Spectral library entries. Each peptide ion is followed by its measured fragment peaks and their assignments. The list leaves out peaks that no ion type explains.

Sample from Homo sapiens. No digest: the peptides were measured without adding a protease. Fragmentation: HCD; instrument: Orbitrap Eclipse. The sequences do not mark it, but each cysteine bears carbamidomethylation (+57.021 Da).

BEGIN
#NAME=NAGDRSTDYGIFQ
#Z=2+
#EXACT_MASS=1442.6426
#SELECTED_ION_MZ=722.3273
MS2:
peak 120.079 494 "imm F" / peak 130.048 313 "y1-NH3" / peak 136.074 73 "imm Y" / peak 147.075 701 "y1" / peak 158.091 52 "a2"
peak 186.085 36 "b2" / peak 276.134 37 "y2-H2O" / peak 277.118 173 "y2-NH3" / peak 294.143 923 "y2" / peak 460.214 25 "int. DRST"
peak 514.236 24 "b5" / peak 519.219 41 "b10++" / peak 627.307 22 "y5" / peak 800.322 52 "b8-NH3" / peak 817.344 426 "b8"
peak 980.403 121 "b9" / peak 1009.428 76 "a10" / peak 1020.403 50 "b10-NH3" / peak 1037.426 638 "b10" / peak 1122.513 691 "a11"
peak 1132.493 23 "b11-H2O" / peak 1133.487 51 "b11-NH3" / peak 1150.511 999 "b11" / peak 1258.568 40 "y11" / peak 1269.582 158 "a12"
peak 1280.554 27 "b12-NH3" / peak 1297.578 319 "b12"
END
Certainty: confident

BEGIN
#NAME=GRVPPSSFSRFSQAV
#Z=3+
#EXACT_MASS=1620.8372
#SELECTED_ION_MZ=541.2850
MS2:
peak 120.080 354 "imm F" / peak 189.123 187 "y2" / peak 214.126 91 "b2" / peak 313.198 177 "b3" / peak 536.291 180 "b10++"
peak 594.332 114 "b6" / peak 644.335 179 "b12-H2O++" / peak 653.342 243 "b12++" / peak 681.359 121 "b7" / peak 717.370 999 "b13++"
peak 744.385 118 "b14-NH3++" / peak 752.884 607 "b14++" / peak 753.388 640 "b14++ iso1" / peak 794.400 147 "y7"
END
Certainty: confident

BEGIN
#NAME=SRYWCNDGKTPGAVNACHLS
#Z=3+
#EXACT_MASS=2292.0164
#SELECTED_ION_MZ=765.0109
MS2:
peak 133.042 137 "imm C(cam)" / peak 136.075 90 "imm Y" / peak 155.081 140 "int. PG" / peak 186.123 206 "int. GK" / peak 223.156 150 "int. HL-CO"
peak 226.118 173 "int. PGA" / peak 227.112 223 "b2-NH3" / peak 251.151 133 "int. HL" / peak 325.186 129 "int. PGAV" / peak 356.192 248 "y3"
peak 407.207 121 "b3" / peak 483.188 91 "b7-NH3++" / peak 513.246 334 "y10++" / peak 516.222 133 "y4" / peak 563.766 111 "y11++"
peak 575.253 123 "b9-H2O++" / peak 593.279 264 "b4" / peak 625.768 191 "b10-H2O++" / peak 626.258 100 "b10-NH3++" / peak 634.778 714 "b10++"
peak 701.303 180 "y6" / peak 753.307 110 "b5" / peak 759.342 143 "p-NH3+++" / peak 867.354 124 "b6" / peak 928.416 190 "y9"
peak 969.437 170 "b17++" / peak 982.381 874 "b7" / peak 1025.479 999 "y10" / peak 1039.401 489 "b8" / peak 1126.522 156 "y11"
peak 1167.498 501 "b9" / peak 1268.556 289 "b10"
END
Certainty: confident